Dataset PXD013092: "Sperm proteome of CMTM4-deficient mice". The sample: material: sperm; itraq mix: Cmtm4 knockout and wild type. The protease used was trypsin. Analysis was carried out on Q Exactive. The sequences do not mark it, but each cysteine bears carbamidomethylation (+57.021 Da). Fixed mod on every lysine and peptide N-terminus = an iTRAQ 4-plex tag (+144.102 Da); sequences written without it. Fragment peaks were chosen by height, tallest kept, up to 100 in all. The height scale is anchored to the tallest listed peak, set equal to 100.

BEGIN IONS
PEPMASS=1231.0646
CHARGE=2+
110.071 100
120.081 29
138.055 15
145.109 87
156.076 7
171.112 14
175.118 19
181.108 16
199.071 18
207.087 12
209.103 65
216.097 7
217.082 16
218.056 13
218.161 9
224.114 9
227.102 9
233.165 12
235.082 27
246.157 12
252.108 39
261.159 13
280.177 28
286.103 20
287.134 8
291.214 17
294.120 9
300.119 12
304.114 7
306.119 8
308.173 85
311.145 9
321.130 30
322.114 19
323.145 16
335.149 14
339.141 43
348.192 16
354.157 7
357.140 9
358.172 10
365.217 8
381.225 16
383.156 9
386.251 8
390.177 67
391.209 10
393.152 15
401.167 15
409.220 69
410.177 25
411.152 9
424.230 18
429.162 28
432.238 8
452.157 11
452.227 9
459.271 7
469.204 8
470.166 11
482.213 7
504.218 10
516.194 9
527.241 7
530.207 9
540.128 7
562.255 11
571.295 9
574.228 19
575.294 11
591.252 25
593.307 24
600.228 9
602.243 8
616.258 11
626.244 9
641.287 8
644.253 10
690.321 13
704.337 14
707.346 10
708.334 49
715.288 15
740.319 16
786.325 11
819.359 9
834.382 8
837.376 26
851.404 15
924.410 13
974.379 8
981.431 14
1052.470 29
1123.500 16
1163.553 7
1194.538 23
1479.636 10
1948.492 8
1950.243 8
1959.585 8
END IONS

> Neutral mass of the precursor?
Take the m/z, subtract 1.00728, multiply what remains by 2, and you get 2460.115 Da.

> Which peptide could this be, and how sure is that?
YTPSN[Deamidated]ESGAAASESLFISNHAY
Probability: 0.99

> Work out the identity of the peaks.
110.071 (imm. H), 120.081 (imm. F), 145.109 (cleaved tag), 181.108 (int(HA-CO)), 199.071 (int(ES-H2O)), 209.103 (int(HA)), 216.097 (int(SGA)), 217.082 (int(ES)), 224.114 (int(NH-CO)), 233.165 (int(LF-CO)), 252.108 (int(NH)), 261.159 (int(LF)), 280.177 (a1), 286.103 (int(SES-H2O)), 287.134 (int(SGAA)), 300.119 (int(PSN[Deamidated])), 304.114 (int(SES)), 308.173 (b1), 321.130 (int(SNH-H2O)), 323.145 (int(NHA)), 339.141 (int(SNH)), 348.192 (int(SLF)), 381.225 (a2), 390.177 (y3), 391.209 (b2-H2O), 401.167 (int(TPSN[Deamidated])), 409.220 (b2), 410.177 (int(SNHA)), 429.162 (int(PSN[Deamidated]E)), 452.227 (int(ISNH)), 504.218 (y4), 516.194 (int(PSN[Deamidated]ES)), 574.228 (y5-NH3), 575.294 (b4-H2O), 591.252 (y5), 593.307 (b4), 690.321 (b5-H2O), 704.337 (y6), 708.334 (b5), 819.359 (b6-H2O), 834.382 (y7-NH3), 837.376 (b6), 851.404 (y7), 924.410 (b7), 981.431 (b8), 1052.470 (b9), 1123.500 (b10), 1194.538 (b11), 1479.636 (b14-H2O)

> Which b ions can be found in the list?
b1, b2, b4, b5, b6, b7, b8, b9, b10 and b11.

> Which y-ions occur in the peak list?
y3, y4, y5, y6 and y7.

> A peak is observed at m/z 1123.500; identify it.
At m/z 1123.500 the ion is b10, which denotes the first 10 residues (YTPSNESGAA), charge 1+.